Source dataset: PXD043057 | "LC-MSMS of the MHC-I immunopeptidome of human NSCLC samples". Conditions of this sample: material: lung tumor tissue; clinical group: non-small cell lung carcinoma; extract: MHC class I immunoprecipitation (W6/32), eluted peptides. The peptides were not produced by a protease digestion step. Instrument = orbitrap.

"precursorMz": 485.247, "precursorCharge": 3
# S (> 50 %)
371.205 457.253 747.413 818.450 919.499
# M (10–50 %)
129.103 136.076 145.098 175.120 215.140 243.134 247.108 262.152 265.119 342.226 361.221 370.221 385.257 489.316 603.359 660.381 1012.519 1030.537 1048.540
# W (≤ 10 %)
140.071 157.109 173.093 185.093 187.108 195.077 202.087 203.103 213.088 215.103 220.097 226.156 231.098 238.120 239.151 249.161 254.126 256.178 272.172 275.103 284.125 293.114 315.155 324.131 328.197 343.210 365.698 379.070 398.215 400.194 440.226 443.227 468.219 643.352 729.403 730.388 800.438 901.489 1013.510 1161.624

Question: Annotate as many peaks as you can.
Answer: 175.120: y1 +R, 262.152: y2 +S, 361.221: y3 +V, 489.316: y4 +K, 603.359: y5 +N, 660.381: y6 +G, 747.413: y7 +S, 818.450: y8 +A, 919.499: y9 +T, 1048.540: y10 +E, 1161.624: y11 +I, 293.114: b2 +EY, 157.109: y1-18, 343.210: y3-18, 643.352: y6-17, 729.403: y7-18, 730.388: y7-17, 365.698: y7-17^2+, 800.438: y8-18, 901.489: y9-18, 1030.537: y10-18, 275.103: b2-18, 265.119: a2, 145.098: TA-28 internal, 173.093: TA internal, 187.108: VS internal, 203.103: ET-28 internal, 213.088: ET-18 internal, 215.140: IE-28 internal, 231.098: ET internal, 243.134: IE internal, 136.076: imm. Y

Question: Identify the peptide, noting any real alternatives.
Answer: {"EYIETASGNKVSR": 0.99}

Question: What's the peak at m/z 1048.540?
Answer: The peak at m/z 1048.540 comes from y10, that is, the last 10 residues (ETASGNKVSR), charge 1+.

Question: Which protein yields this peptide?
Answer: Dynactin subunit 5 (DCTN5, Q9BTE1), residues 12 to 24.

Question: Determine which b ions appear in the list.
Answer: b2.

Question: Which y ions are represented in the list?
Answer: y1, y2, y3, y4, y5, y6, y7, y8, y9, y10 and y11.